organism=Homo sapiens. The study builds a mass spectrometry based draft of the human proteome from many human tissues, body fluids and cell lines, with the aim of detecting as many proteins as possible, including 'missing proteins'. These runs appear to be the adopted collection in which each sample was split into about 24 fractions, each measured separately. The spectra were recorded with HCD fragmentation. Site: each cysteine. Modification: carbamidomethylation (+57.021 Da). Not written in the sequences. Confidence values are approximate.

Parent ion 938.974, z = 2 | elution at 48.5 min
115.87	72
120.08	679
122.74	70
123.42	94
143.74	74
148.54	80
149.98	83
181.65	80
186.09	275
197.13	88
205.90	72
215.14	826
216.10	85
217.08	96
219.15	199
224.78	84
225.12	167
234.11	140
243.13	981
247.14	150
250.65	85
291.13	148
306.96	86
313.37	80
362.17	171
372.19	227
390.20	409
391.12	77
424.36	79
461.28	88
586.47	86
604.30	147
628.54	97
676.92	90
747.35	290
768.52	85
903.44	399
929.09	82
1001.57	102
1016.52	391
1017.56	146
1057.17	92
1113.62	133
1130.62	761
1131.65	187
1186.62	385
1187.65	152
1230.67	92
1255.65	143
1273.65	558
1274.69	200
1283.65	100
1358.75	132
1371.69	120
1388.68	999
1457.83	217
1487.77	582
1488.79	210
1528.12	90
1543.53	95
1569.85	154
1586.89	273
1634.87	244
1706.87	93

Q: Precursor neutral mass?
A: 1875.933 Da = 2 × (m/z − 1.00728).

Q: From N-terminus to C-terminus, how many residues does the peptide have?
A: 17 residues long.

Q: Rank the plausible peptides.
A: ELFVDSGLLRPMVEGQS
Match probability: 0.99
Competing matches: none found

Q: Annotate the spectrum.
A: 120.08 Imm-F | 186.09 GQ internal | 215.14 a2 | 216.10 y2-H2O | 217.08 y2-NH3 | 219.15 FV-CO internal | 225.12 b2-H2O | 234.11 y2 | 243.13 b2 | 247.14 FV internal | 291.13 y3 | 362.17 FVD internal | 372.19 b3-H2O | 390.20 b3 | 604.30 b5 | 747.35 y7 | 903.44 y8 | 1016.52 y9 | 1130.62 b10 | 1186.62 y11 | 1255.65 y12-H2O | 1273.65 y12 | 1388.68 y13 | 1487.77 y14